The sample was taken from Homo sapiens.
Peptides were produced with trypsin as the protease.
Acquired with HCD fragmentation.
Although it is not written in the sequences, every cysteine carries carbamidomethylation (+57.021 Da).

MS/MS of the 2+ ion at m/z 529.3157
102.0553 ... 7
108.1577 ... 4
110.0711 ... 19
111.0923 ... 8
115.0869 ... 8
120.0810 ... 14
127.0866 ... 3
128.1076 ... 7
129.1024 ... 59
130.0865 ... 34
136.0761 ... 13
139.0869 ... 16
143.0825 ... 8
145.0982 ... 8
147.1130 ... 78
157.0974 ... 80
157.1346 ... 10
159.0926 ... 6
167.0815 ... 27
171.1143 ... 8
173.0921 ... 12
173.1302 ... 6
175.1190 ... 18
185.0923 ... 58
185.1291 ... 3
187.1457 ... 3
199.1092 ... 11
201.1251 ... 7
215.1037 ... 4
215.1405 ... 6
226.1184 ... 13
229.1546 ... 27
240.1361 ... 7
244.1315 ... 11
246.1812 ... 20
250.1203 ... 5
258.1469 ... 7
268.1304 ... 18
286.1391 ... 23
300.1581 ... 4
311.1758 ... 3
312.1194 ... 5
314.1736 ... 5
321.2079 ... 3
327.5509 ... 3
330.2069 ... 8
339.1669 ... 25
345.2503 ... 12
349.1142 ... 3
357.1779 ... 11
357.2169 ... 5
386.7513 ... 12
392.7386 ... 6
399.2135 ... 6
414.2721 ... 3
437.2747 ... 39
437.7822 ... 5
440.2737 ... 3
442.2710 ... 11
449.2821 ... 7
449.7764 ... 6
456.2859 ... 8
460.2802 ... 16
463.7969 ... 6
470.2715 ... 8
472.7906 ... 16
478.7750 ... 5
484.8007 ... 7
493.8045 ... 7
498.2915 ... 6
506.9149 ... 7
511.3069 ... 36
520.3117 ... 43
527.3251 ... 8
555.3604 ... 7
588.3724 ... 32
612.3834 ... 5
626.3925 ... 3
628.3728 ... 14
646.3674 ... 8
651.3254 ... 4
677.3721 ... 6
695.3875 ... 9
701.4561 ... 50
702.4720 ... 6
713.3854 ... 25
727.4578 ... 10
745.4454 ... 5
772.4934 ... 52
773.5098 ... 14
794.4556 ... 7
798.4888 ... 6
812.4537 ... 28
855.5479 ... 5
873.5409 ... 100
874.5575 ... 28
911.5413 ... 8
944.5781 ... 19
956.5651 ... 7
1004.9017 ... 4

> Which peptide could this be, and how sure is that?
1) [Acetyl]-AATALKDVVK	very high, 99%

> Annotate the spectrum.
y1-18 at 129.1024, y1-17 at 130.0865, AT-28 internal at 145.0982, y1 at 147.1130, a2 at 157.0974, AL-28 internal at 157.1346, b2-18 at 167.0815, AT internal at 173.0921, b2 at 185.0923, AL internal at 185.1291, DV internal at 215.1037, y2-17 at 229.1546, KD internal at 244.1315, y2 at 246.1812, a3 at 258.1469, b3-18 at 268.1304, b3 at 286.1391, DVV internal at 314.1736, b4-18 at 339.1669, y3 at 345.2503, b4 at 357.1779, LKD internal at 357.2169, y7^2 at 386.7513, TALK internal at 414.2721, y8^2 at 437.2747, y4-18 at 442.2710, LKDV internal at 456.2859, y4 at 460.2802, y9^2 at 472.7906, precursor-18^2 at 520.3117, y5 at 588.3724, y6 at 701.4561, b7 at 713.3854, y7 at 772.4934, b8 at 812.4537, y8 at 873.5409, y9 at 944.5781

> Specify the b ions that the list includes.
b2, b3, b4, b7 and b8.

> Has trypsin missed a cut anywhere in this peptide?
1, on the C-terminal side of K6.